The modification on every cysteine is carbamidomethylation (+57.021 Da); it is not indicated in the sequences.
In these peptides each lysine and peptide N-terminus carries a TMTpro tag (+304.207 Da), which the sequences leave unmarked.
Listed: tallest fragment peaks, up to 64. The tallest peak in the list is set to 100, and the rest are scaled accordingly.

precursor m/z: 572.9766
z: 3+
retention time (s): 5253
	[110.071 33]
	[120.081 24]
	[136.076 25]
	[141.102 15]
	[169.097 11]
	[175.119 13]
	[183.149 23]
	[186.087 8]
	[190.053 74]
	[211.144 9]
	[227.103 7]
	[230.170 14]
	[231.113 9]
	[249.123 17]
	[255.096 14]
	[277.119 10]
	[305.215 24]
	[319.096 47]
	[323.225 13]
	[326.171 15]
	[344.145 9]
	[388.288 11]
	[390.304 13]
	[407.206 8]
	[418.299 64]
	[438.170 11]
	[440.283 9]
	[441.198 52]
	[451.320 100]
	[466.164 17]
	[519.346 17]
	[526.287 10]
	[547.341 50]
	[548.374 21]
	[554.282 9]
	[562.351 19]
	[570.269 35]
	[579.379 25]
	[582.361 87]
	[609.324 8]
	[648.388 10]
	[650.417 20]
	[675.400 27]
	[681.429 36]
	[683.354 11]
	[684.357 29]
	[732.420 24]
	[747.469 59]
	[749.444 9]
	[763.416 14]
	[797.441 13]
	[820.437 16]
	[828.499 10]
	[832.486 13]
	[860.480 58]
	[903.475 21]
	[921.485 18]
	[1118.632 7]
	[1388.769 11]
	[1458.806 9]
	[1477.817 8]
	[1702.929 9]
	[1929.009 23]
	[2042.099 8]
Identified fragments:
- 175.119: y1 +R
- 407.206: y3 +TM
- 570.269: y4 +Y
- 683.354: y5 +L
- 418.299: b1 +I
- 519.346: b2 +T
- 648.388: b3 +E
- 763.416: b4 +D
- 820.437: b5 +G
- 921.485: b6 +T
- 903.475: b6-18
- 390.304: a1
- 136.076: imm. Y
- 305.215: cleaved tag
Putative IDs: {"ITEDGTLLYTMR": "secure"}
PTMs: only the fixed ones; Calculated monoisotopic mass: 1715.9089 Da; Intensity explained: 20%; Bonds covered: 10 of 11; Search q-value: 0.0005; Taxon: Rattus norvegicus; Observed mass: 1715.908 Da; Order not shown by the fragments: T10-M11

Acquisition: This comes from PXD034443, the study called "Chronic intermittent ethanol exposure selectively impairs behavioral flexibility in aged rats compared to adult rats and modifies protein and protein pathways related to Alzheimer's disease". Material from Rattus norvegicus was analysed. Sample conditions: material: hippocampus; time: young adult (8 weeks old at start); tmt mix: ethanol gavage and water gavage rats; fraction: 1. Protein cleavage by trypsin. MS/MS acquired on Q Exactive HF.